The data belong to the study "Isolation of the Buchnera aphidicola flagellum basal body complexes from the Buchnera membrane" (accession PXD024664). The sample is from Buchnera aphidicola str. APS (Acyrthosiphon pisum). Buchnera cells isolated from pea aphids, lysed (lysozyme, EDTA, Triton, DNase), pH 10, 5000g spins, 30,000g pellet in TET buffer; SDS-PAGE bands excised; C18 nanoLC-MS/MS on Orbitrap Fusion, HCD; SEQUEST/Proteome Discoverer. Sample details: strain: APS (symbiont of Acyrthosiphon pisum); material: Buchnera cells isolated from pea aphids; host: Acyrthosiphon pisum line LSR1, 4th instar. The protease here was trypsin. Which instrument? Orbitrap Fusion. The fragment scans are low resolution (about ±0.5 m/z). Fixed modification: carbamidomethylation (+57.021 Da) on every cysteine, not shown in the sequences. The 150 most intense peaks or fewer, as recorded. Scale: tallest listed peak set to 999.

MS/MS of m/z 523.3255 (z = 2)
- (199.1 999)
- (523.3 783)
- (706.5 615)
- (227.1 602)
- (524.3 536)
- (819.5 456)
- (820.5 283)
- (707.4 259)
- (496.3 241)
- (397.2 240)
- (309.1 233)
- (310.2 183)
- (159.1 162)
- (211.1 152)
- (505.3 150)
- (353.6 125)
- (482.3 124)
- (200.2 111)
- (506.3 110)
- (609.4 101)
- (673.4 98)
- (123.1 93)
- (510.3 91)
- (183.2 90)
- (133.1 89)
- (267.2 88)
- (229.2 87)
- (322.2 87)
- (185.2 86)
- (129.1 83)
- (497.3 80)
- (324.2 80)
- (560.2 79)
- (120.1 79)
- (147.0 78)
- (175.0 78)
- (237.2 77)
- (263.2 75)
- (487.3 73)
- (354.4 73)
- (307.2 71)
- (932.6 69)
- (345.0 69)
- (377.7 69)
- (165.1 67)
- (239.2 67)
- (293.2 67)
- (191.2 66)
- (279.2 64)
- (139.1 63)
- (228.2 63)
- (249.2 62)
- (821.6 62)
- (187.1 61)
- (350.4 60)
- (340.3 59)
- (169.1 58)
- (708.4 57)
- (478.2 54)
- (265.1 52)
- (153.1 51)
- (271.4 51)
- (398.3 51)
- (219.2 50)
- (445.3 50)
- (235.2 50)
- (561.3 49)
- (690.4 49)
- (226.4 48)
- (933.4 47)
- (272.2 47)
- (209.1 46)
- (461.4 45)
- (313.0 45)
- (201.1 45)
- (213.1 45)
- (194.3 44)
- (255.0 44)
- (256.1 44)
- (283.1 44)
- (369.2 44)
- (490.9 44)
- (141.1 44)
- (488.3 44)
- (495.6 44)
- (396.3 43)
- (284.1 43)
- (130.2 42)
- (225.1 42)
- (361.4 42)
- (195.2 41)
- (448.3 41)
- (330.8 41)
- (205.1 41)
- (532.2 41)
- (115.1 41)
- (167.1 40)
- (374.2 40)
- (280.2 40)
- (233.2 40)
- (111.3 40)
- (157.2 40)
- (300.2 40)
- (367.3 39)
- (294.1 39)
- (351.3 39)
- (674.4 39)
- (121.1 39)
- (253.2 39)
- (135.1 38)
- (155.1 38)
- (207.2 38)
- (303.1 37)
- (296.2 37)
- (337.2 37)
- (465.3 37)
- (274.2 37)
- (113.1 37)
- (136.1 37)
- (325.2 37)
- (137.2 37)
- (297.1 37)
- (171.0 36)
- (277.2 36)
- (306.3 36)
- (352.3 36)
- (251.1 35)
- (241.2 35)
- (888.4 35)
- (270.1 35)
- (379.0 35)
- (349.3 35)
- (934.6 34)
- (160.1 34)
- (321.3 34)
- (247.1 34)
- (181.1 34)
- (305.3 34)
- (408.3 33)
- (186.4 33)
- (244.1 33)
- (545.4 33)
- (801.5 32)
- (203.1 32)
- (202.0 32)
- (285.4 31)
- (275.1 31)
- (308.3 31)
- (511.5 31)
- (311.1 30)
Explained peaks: a2 = 199.1, y5 = 706.5, b2 = 227.1, y6 = 819.5, y6 13C = 820.5, y5 13C = 707.4, y3 = 496.3, y2 = 310.2, imm(W) = 159.1, y4 = 609.4, b3-H2O = 322.2, y1-H2O = 129.1, y3 13C = 497.3, y7 = 932.6, b3 = 340.3
Peptide candidates:
1. IILPLWYK: confident, 99%
Mods: none
Molecular formula: C55H84N10O10
Mass error: -0.7 ppm
Explained intensity: 33%
Backbone bonds with an ion: 6 of 7
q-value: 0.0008
Source protein: Adenylosuccinate lyase (purB, P57351)